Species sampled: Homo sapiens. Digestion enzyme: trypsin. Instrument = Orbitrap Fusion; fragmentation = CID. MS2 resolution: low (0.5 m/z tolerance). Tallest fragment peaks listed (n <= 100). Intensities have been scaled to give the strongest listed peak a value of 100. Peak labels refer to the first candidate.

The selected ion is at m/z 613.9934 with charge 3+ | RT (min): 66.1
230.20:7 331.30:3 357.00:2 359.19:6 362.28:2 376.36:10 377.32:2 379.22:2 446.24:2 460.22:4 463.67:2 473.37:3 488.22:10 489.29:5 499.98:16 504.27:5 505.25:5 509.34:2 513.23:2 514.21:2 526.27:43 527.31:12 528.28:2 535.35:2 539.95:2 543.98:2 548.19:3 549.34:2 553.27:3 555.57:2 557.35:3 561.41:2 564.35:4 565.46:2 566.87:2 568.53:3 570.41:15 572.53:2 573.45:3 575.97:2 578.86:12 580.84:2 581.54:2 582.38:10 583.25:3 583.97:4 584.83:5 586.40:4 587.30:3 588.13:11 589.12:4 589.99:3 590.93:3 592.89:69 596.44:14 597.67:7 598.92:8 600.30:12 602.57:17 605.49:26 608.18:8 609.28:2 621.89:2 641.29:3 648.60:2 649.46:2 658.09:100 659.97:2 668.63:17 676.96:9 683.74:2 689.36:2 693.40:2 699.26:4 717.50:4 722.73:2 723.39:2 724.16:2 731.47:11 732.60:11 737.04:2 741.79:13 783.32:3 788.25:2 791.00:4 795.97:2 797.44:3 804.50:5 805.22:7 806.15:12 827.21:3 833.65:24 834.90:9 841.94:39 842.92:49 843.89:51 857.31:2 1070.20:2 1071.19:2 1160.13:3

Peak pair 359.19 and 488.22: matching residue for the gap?
Observed difference: 129.03. Matching residue: glutamate (E). Residue mass: 129.04.

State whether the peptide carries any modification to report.
Yes, report a TMT 6/10/11-plex tag on the N-terminus and a TMT 6/10/11-plex tag on K6.

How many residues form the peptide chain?
Number of residues: 11.

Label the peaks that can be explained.
m/z 526.27: y4
m/z 641.29: y5
m/z 499.98: y6^2
m/z 564.35: y7^2
m/z 676.96: y9^2
m/z 741.79: y10^2
m/z 359.19: b1
m/z 488.22: b2
m/z 600.30: b6^2
m/z 658.09: b7^2
m/z 731.47: b8^2
m/z 833.65: b10^2
m/z 460.22: a2
m/z 489.29: b2+i
m/z 527.31: y4+i

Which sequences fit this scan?
[+229.1629]-EEQPEK[+229.1629]DFFGR
Est. probability: 0.99

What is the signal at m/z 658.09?
What appears at m/z 658.09 is b7^2, namely the first 7 residues (EEQPEKD), charge 2+.

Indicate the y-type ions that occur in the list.
y4, y5, y6, y7, y9 and y10.